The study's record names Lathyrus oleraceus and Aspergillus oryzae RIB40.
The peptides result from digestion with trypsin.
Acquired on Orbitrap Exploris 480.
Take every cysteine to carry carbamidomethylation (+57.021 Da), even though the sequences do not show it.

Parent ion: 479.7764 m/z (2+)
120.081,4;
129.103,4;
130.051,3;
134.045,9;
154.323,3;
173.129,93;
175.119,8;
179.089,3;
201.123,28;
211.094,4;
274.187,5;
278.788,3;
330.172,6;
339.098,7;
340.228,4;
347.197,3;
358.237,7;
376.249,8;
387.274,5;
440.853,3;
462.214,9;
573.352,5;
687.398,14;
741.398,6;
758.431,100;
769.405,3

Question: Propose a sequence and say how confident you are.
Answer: TVANWLVR (99%)

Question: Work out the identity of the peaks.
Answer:
173.129	a2
175.119	y1
201.123	b2
274.187	y2
387.274	y3
573.352	y4
687.398	y5
741.398	y6-NH3
758.431	y6

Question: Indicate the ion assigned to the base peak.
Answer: m/z 758.431, ion y6, the last 6 residues (ANWLVR), charge 1+.